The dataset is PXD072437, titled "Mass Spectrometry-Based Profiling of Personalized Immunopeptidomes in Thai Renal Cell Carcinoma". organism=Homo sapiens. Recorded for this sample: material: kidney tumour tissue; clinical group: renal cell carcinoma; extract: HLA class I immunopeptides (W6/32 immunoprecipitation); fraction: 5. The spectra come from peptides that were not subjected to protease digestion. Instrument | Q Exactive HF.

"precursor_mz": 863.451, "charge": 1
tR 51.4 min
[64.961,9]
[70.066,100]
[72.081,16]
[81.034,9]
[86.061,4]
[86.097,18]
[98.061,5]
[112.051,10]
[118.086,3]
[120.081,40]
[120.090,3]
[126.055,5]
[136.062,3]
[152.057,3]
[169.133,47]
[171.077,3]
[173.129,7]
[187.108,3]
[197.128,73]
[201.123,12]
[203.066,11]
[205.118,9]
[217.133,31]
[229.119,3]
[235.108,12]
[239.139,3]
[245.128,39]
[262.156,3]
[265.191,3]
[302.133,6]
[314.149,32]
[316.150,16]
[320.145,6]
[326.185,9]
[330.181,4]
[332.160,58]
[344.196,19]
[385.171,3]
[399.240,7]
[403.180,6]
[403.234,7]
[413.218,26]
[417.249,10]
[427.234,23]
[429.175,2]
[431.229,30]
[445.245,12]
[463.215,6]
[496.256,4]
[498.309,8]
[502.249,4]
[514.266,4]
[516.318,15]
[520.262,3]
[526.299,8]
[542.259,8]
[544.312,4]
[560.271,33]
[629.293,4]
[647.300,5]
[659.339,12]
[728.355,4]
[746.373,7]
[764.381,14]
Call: VPFSLDSV 0.99
Modified residues: none
Calculated mass: 862.4436 Da
Matched intensity: 84%
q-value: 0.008
Protein's organism: Homo sapiens
Interpreted peaks: 70.07 = immonium P, 72.08 = immonium V, 86.10 = immonium L/I, 118.09 = y1, 120.08 = immonium F, 169.13 = a2, 173.13 = int. SL-CO, 187.11 = y2-H2O, 197.13 = b2, 201.12 = int. SL, 203.07 = int. DS, 205.12 = y2, 217.13 = int. PF-CO, 229.12 = int. LD, 235.11 = int. FS, 245.13 = int. PF, 302.13 = y3-H2O, 314.15 = int. PFS-H2O, 316.15 = int. SLD, 320.15 = y3, 332.16 = int. PFS, 344.20 = b3, 403.18 = int. SLDS, 403.23 = a4, 413.22 = b4-H2O, 431.23 = b4, 445.25 = int. PFSL, 463.22 = int. FSLD, 502.25 = y5-H2O, 516.32 = a5, 520.26 = y5, 526.30 = b5-H2O, 544.31 = b5, 560.27 = int. PFSLD, 647.30 = int. PFSLDS, 659.34 = b6, 728.36 = b7-H2O, 746.37 = b7, 764.38 = y7